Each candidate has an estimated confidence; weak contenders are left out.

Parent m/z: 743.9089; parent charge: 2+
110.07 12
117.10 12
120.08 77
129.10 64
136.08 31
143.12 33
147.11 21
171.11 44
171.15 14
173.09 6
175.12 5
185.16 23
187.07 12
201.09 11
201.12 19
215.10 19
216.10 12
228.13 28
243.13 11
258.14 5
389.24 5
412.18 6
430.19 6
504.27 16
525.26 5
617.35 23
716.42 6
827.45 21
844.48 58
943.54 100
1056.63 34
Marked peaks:
129.10: y(1)-H2O
147.11: y(1)
215.10: b(2)
216.10: int NT
228.13: int VQ
243.13: int IE
258.14: y(2)-H2O
389.24: y(3)
412.18: b(4)-H2O
430.19: b(4)
504.27: y(4)
525.26: b(5)-H2O
617.35: y(5)
716.42: y(6)
827.45: y(7)-NH3
844.48: y(7)
943.54: y(8)
1056.63: y(9)
Candidate: VDNTLVQVLDIEK selected as M+1 (good, 85%)
Modified residues: none
Calculated mass: 1484.8086 Da
Share of listed intensity explained: 59%
Bond coverage: 9 of 12
Observed mass: 1485.803 Da (M+1 peak)

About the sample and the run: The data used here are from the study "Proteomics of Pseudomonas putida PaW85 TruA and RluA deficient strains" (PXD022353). This sample is of Pseudomonas putida KT2440 origin. The sample: strain: PaW85 (KT2440 isogenic); material: whole cells; genotype: truA deletion; medium: M9 glucose + casamino acids; time: mid-log phase. Proteolytic enzyme: trypsin. Acquisition was done on LTQ Orbitrap XL.